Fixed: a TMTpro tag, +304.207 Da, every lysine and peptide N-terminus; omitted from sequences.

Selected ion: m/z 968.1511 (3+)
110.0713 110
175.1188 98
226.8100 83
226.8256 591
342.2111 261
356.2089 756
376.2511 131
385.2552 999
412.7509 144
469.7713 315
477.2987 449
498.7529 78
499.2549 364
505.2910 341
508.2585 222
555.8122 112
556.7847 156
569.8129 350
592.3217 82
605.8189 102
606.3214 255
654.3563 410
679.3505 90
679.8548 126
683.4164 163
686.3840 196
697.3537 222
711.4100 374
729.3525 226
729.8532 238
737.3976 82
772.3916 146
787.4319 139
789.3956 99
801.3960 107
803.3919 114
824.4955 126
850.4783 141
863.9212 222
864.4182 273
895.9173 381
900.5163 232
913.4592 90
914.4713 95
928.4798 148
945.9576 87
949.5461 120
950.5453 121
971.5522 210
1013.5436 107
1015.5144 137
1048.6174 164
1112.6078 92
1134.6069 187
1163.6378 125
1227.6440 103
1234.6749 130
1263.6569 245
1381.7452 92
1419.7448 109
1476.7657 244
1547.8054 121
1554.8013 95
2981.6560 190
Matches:
1) ATPHINAEM[+15.9949]GDFADVVLM[+15.9949]PGDPLR (confidence 0.99)
Mods: oxidation on M9 and oxidation on M18
Chemical formula: C120[13C]7H201N31[15N]2O40S2
Precursor error: -0.4 ppm
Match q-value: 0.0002
Fragment matches:
110.0713 110 immonium H
175.1188 98 y1
226.8100 83 none
226.8256 591 none
342.2111 261 none
356.2089 756 b4++
376.2511 131 b1
385.2552 999 y3
412.7509 144 b5++
469.7713 315 b6++
477.2987 449 b2
498.7529 78 none
499.2549 364 none
505.2910 341 b7++
508.2585 222 none
555.8122 112 none
556.7847 156 none
569.8129 350 b8++
592.3217 82 none
605.8189 102 none
606.3214 255 none
654.3563 410 y6
679.3505 90 none
679.8548 126 none
683.4164 163 a4
686.3840 196 none
697.3537 222 none
711.4100 374 b4
729.3525 226 b11++
729.8532 238 b11++ iso1
737.3976 82 y7-CH4SO
772.3916 146 none
787.4319 139 none
789.3956 99 none
801.3960 107 y7
803.3919 114 none
824.4955 126 b5
850.4783 141 y8-CH4SO
863.9212 222 none
864.4182 273 none
895.9173 381 b14++
900.5163 232 none
913.4592 90 none
914.4713 95 y8
928.4798 148 none
945.9576 87 none
949.5461 120 y9-CH4SO
950.5453 121 y9-CH4SO iso1
971.5522 210 none
1013.5436 107 y9
1015.5144 137 none
1048.6174 164 y10-CH4SO
1112.6078 92 y10
1134.6069 187 none
1163.6378 125 y11-CH4SO
1227.6440 103 y11
1234.6749 130 y12-CH4SO
1263.6569 245 none
1381.7452 92 y13-CH4SO
1419.7448 109 none
1476.7657 244 none
1547.8054 121 none
1554.8013 95 none
2981.6560 190 none

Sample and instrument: Enzyme: trypsin. MS used: Orbitrap Fusion Lumos.